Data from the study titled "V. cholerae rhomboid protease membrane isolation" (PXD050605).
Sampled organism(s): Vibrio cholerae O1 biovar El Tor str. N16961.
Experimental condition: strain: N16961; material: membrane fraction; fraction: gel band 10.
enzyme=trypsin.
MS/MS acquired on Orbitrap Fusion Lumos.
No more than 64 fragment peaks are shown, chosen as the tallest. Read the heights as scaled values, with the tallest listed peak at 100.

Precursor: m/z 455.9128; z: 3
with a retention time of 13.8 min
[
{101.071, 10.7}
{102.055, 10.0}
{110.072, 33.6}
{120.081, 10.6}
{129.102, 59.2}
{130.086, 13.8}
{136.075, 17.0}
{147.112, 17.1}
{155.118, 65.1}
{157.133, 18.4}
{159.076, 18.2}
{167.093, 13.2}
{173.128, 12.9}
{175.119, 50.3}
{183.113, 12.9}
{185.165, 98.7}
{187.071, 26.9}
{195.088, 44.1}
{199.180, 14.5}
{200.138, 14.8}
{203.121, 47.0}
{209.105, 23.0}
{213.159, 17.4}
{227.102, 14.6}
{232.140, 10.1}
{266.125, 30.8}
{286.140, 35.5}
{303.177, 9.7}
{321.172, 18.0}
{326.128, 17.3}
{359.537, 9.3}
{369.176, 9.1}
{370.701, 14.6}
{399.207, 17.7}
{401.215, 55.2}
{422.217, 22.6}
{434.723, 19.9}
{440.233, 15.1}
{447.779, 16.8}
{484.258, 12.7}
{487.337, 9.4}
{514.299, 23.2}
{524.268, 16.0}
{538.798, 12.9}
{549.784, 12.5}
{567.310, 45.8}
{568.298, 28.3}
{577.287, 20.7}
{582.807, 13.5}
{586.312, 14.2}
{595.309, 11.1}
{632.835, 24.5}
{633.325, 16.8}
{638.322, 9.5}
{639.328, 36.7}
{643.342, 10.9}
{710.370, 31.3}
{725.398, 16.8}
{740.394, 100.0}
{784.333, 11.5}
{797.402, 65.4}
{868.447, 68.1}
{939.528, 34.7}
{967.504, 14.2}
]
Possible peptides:
1. VIGEVASAAQHQR, probability 99%
Modified residues: none
Elemental formula: C57H96N20O19
Calculated monoisotopic mass: 1364.7161 Da
Error: +0.4 ppm
Explained intensity: 37%
Cleavages seen: 10 of 12
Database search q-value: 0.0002
Source protein: Methyl-accepting chemotaxis protein (VC_A0658, Q9KLT3)
Residues: 473-485
Protein's organism: Vibrio cholerae
Neutral mass: 1364.717 Da
Peak labels: 175.119 y1 +R, 303.177 y2 +Q, 440.233 y3 +H, 568.298 y4 +Q, 639.328 y5 +A, 710.370 y6 +A, 797.402 y7 +S, 399.207 y7^2, 868.447 y8 +A, 434.723 y8^2, 967.504 y9 +V, 484.258 y9^2, 577.287 y11^2 +GE, 213.159 b2 +VI, 185.165 a2, 286.140 int(GEV), 101.071 imm Q, 102.055 imm E, 110.072 imm H
Probable second peptide in the scan: VMGHAKPELPER (3+, m/z 455.24): 401.215 y3, 514.299 y4, 643.342 y5, 740.394 y6, 939.528 y8